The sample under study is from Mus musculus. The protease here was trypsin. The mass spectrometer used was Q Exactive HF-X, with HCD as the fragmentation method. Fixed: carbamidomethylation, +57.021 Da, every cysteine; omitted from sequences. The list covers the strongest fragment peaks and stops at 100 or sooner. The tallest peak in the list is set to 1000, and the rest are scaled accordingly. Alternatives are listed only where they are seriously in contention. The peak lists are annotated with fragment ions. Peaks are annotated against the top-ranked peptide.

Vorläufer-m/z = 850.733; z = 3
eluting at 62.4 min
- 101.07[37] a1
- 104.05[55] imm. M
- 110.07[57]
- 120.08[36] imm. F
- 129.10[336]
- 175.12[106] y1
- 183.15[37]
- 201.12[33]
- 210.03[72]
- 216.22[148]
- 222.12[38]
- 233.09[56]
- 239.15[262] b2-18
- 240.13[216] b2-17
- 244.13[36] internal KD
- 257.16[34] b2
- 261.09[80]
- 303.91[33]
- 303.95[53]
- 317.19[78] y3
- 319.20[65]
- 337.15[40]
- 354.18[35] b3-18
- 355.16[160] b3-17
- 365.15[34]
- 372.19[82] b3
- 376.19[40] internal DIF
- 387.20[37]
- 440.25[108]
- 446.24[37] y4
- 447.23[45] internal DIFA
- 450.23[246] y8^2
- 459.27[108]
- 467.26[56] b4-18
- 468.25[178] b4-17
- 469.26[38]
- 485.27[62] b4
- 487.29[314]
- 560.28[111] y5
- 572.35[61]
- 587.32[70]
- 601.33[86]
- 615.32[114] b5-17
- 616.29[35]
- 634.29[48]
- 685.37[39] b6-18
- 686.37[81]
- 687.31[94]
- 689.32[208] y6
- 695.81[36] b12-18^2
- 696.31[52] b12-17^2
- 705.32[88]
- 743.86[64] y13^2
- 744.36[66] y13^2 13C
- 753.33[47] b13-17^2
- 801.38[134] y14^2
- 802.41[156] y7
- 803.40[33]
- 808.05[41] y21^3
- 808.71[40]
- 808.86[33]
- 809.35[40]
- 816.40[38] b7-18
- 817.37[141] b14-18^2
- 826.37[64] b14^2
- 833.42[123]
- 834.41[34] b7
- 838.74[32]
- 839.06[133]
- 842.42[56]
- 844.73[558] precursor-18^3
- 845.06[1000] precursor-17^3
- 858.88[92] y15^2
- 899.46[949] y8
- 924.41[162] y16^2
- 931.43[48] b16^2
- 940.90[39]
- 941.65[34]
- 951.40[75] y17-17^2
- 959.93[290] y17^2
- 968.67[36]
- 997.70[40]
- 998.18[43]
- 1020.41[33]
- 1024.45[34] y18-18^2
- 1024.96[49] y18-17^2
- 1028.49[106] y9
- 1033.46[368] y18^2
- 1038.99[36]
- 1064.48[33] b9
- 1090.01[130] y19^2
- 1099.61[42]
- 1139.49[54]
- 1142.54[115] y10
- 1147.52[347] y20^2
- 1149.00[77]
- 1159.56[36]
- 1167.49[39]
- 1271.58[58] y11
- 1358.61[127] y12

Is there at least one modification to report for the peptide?
No modification to report.

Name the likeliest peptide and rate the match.
QKDIFAMDDKSENEPIENEAAR
Estimated probability: 0.99